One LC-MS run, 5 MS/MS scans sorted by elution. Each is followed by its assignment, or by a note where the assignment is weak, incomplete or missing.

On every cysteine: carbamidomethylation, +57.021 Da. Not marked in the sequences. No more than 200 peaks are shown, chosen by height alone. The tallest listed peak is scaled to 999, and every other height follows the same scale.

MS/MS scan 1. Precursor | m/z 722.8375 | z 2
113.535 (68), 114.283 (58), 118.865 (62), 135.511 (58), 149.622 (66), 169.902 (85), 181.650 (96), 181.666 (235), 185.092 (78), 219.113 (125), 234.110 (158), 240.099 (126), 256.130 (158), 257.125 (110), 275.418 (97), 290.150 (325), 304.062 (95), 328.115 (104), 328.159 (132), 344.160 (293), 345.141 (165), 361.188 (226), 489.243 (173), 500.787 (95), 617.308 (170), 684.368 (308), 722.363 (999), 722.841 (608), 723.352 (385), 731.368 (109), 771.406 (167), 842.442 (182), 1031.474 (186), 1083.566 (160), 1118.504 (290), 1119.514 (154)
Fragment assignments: 731.368 = y7; 1031.474 = y10; 1118.504 = y11; 185.092 = b2; 256.130 = b3; 722.841 = precursor++; 1119.514 = y11 13C
Best match: PSAASGQDSTEARPA
Chance of being right: 90%
Precursor mass error: +1.0 ppm
Residues whose order the peaks leave open: P1-S2, G6-D8, S9-A15

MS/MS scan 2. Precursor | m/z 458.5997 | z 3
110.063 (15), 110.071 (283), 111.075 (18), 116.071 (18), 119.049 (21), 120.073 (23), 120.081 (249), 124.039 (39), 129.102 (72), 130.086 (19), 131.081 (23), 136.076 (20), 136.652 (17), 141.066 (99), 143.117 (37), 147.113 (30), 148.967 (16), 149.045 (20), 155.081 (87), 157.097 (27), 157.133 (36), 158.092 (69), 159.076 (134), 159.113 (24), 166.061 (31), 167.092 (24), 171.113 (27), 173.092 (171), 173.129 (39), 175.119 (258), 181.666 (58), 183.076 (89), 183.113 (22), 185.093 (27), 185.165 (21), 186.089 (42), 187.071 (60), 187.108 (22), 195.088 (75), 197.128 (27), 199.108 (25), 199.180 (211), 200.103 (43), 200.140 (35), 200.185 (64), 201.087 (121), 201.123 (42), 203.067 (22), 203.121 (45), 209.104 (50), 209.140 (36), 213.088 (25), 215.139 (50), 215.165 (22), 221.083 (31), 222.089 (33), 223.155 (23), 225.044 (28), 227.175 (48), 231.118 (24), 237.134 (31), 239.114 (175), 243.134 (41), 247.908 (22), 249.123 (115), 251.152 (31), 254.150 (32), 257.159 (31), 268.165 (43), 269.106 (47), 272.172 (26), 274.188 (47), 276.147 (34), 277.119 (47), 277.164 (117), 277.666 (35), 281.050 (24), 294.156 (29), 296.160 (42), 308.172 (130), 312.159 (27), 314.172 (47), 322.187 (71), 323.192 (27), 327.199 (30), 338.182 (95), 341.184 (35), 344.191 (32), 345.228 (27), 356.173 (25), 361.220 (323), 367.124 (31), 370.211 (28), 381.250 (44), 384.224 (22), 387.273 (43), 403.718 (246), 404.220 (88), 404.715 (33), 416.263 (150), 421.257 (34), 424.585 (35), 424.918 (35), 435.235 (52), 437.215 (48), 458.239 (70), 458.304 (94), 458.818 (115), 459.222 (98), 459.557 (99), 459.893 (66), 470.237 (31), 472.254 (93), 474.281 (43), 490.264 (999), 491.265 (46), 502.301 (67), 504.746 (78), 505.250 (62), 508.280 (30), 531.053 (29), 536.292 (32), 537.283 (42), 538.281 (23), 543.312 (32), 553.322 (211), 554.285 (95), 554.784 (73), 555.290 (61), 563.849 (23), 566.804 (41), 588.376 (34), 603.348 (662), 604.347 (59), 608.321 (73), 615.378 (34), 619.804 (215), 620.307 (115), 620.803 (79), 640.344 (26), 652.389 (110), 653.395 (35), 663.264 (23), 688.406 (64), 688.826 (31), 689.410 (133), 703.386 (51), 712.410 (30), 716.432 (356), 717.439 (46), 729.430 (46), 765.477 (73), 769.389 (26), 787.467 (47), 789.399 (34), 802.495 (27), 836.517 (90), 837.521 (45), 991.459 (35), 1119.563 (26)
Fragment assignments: 175.119 = y1; 345.228 = y3; 416.263 = y4; 553.322 = y5; 277.164 = y5++; 652.389 = y6; 765.477 = y7; 836.517 = y8; 424.585 = y12+++; 239.114 = b2; 338.182 = b3; 537.283 = b5; 608.321 = b6; 158.092 = y1-NH3; 536.292 = y5-NH3; 474.281 = y9-NH3++; 703.386 = b7-H2O; 308.172 = int(HVA); 370.211 = int(VAQA); 384.224 = int(AQAL); 421.257 = int(ALVH); 110.071 = immonium H; 111.075 = immonium H 13C; 277.666 = y5++ 13C; 424.918 = y12+++ 13C; 538.281 = b5 13C; 653.395 = y6 13C; 837.521 = y8 13C
Best match: THVAQALVHAVAR at M+1
Chance of being right: 98%
Residues whose order the peaks leave open: A4-Q5, V11-A12

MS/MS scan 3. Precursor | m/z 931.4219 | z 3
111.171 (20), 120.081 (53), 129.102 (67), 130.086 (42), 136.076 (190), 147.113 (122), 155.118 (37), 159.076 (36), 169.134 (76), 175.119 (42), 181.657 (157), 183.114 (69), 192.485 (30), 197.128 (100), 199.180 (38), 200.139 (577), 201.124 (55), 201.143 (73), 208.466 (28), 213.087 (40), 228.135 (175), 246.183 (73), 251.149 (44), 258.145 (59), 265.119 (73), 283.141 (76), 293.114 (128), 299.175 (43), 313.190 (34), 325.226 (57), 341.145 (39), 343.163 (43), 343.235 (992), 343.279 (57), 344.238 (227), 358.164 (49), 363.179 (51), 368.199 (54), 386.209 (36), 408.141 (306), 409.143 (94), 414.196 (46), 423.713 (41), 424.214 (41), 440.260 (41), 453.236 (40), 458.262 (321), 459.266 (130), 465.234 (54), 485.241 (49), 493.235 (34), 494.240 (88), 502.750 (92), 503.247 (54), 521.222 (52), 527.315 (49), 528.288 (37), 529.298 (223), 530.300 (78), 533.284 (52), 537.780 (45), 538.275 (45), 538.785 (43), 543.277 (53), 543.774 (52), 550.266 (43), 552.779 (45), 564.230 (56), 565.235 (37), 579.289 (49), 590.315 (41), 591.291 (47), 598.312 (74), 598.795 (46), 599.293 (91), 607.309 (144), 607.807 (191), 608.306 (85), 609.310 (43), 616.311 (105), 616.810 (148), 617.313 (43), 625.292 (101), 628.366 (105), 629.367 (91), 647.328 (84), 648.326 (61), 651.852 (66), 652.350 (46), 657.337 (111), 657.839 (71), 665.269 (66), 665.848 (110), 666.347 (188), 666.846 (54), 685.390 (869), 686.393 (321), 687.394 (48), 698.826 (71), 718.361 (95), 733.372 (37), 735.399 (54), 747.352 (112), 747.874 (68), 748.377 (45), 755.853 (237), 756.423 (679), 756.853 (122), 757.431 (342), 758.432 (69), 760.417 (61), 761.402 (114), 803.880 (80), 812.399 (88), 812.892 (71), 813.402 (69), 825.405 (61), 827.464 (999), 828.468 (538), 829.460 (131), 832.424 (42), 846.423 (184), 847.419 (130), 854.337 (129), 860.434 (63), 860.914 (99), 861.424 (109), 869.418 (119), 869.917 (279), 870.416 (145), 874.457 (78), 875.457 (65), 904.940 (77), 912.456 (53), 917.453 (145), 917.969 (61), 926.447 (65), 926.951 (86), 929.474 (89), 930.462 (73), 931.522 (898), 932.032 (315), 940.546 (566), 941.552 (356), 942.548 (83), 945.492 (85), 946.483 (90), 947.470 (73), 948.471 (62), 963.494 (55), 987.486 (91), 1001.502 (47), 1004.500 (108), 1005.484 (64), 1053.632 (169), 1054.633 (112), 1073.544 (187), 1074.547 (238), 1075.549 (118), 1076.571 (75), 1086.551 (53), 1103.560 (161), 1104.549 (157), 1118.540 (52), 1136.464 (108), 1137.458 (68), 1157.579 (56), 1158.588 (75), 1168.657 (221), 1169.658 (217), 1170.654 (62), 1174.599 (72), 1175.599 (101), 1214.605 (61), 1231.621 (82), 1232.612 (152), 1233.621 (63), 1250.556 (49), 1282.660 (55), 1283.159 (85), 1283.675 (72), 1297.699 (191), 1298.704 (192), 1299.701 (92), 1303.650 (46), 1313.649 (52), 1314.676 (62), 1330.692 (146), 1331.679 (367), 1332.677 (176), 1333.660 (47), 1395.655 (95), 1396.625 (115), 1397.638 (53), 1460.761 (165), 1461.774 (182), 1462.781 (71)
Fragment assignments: -
Best match: unassigned

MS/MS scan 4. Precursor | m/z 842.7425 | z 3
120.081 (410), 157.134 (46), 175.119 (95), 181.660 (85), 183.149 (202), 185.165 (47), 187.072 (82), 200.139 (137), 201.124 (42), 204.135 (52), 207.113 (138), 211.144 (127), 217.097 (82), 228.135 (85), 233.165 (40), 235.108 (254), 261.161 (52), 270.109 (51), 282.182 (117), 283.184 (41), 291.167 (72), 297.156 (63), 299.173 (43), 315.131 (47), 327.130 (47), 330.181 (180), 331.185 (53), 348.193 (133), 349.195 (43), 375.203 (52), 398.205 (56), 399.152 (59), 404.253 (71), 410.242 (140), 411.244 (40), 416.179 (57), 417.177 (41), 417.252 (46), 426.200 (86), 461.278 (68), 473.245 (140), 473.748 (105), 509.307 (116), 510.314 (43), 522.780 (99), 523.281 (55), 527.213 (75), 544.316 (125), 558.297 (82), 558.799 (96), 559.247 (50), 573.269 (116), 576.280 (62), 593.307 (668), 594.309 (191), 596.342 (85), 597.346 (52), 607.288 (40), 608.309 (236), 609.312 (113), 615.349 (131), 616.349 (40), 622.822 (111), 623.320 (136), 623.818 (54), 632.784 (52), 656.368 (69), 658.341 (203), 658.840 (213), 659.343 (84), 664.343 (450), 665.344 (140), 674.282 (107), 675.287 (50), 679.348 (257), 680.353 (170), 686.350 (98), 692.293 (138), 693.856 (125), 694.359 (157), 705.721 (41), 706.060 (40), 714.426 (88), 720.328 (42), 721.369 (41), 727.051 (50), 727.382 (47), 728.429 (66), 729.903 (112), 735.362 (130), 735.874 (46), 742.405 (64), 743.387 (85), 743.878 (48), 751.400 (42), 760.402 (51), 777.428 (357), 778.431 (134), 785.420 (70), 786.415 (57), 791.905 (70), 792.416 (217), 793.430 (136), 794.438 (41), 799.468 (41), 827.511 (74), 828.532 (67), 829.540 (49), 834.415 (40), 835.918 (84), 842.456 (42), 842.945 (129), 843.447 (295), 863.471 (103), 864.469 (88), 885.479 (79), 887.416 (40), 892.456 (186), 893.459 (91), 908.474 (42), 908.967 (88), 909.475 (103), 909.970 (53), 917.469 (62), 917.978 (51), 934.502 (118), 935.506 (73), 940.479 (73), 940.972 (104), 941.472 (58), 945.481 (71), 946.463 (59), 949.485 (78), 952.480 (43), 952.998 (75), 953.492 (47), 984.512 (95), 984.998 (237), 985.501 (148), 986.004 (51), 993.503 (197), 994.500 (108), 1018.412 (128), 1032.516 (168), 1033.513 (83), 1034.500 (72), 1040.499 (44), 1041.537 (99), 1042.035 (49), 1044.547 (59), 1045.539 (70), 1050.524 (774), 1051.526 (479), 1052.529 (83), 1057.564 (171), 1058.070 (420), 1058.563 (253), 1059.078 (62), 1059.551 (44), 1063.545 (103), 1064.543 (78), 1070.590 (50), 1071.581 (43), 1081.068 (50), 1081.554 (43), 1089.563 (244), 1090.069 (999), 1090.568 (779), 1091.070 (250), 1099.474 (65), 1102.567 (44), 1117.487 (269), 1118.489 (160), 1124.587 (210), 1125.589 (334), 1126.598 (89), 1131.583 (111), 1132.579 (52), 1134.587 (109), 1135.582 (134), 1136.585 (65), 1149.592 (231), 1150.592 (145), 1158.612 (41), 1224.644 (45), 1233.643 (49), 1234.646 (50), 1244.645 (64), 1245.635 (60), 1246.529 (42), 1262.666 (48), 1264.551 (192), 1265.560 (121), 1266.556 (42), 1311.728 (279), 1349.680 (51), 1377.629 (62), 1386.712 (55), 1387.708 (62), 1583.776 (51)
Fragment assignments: 175.119 = y1; 593.307 = y5; 297.156 = y5++; 664.343 = y6; 777.428 = y7; 892.456 = y8; 993.503 = y9; 1050.524 = y10; 1149.592 = y11; 692.293 = b6; 1018.412 = b10; 1117.487 = b11; 1264.551 = b12; 1377.629 = b13; 576.280 = y5-NH3; 760.402 = y7-NH3; 1032.516 = y10-H2O; 1131.583 = y11-H2O; 908.967 = y18-H2O++; 270.109 = b3-H2O; 399.152 = b4-H2O; 527.213 = b5-H2O; 674.282 = b6-H2O; 1099.474 = b11-H2O; 282.182 = int(IAP); 315.131 = int(GEQ); 327.130 = int(PGDG); 416.179 = int(TGEQ); 417.177 = int(FPGD); 417.252 = int(GVFL); 426.200 = int(PGDGV); 573.269 = int(PGDGVF); 120.081 = immonium F; 283.184 = int(IAP) 13C; 594.309 = y5 13C; 665.344 = y6 13C; 675.287 = b6-H2O 13C; 778.431 = y7 13C; 893.459 = y8 13C; 909.475 = y18-H2O++ 13C; 909.970 = y18-H2O++ 13C2; 994.500 = y9 13C; 1033.513 = y10-H2O 13C; 1051.526 = y10 13C; 1052.529 = y10 13C2; 1118.489 = b11 13C; 1132.579 = y11-H2O 13C; 1150.592 = y11 13C; 1265.560 = b12 13C; 1266.556 = b12 13C2
Best match: ETGEQFPGDGVFLVGTDIAPGTYR
Chance of being right: 99%
Precursor mass error: -0.7 ppm
Residues whose order the peaks leave open: E1-F6, P7-G10, P20-Y23

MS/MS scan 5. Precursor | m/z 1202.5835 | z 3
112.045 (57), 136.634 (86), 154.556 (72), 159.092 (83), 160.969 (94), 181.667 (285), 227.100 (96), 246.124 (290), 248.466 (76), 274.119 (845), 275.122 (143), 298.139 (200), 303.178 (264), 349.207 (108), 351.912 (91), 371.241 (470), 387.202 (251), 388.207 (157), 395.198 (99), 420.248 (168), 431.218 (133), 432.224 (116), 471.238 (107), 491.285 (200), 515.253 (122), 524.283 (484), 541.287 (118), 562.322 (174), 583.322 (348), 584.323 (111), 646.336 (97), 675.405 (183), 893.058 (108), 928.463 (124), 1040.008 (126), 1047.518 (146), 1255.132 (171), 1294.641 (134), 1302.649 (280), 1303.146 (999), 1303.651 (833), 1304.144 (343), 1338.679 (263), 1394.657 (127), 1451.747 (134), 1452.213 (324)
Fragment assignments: 349.207 = y3; 420.248 = y4; 491.285 = y5; 562.322 = y6; 675.405 = y7; 1302.649 = y26++; 274.119 = b2; 387.202 = b3; 246.124 = a2; 298.139 = int(PEA); 431.218 = int(LTTD); 524.283 = int(PPGSGK); 159.092 = immonium W; 275.122 = b2 13C; 1303.146 = y26++ 13C; 1303.651 = y26++ 13C2; 1304.144 = y26++ 13C3
Best match: SWLTTDPEAPPGSGKPEPFGDDYDLASVLAAATTK at M+1
Chance of being right: 60%

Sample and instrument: The origin of the sample is Mycobacterium tuberculosis H37Rv. Digestion was done with trypsin. Data acquired on Orbitrap Eclipse.